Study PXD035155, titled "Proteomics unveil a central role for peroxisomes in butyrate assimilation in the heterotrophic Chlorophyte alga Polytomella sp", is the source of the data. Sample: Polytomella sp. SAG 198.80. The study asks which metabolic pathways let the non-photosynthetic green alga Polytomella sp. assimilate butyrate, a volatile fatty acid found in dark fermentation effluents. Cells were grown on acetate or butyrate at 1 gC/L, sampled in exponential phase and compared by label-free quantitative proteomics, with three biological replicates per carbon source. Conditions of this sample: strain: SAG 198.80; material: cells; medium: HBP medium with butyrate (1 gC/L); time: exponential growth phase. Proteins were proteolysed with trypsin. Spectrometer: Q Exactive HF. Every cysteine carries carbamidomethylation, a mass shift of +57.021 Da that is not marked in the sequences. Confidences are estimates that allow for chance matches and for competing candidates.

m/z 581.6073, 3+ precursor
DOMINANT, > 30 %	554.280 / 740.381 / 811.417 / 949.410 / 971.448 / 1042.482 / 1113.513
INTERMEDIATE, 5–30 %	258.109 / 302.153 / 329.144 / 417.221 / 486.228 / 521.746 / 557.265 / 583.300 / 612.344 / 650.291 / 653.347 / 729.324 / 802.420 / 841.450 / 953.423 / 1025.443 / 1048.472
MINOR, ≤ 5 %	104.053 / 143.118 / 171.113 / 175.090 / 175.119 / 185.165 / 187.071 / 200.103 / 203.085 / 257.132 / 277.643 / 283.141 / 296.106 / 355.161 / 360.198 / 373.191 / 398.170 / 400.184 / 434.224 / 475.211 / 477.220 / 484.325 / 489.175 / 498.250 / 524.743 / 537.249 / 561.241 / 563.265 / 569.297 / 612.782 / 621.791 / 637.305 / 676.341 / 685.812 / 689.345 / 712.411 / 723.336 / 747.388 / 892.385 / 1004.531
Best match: GLMAAGEAACASVHGANR
Match probability: 99%
Mods: only the fixed ones | Formula: C69H115N25O24S2 | Theoretical neutral mass: 1741.7988 Da | Precursor mass error: +0.7 ppm | Cleavages seen: 15 of 17 | Order taken from the database: G1-L2, A16-N17
Ions assigned:
971.448 → y9+
1042.482 → y10+
811.417 → y8+
740.381 → y7+
1113.513 → y11+
554.280 → y5+
417.221 → y4+
653.347 → y6+
521.746 → y10++
650.291 → y13++
486.228 → y9++
557.265 → y11++
258.109 → int AGE
302.153 → b3+
329.144 → int AAGE
685.812 → y14++
143.118 → a2+
104.053 → Imm-M
612.782 → y12-H2O++
477.220 → y9-H2O++
537.249 → y5-NH3+
203.085 → int MA
171.113 → b2+
175.119 → y1+
621.791 → y12++
187.071 → int GE
373.191 → b4+
360.198 → y3+
200.103 → int AAG
175.090 → int MA-CO
277.643 → y5++
Further peaks fit a co-eluting peptide: IVGYCAHWR [z=2] - y4+ 569.297, y5+ 729.324, y6+ 892.385, y7+ 949.410, y8+ 1048.472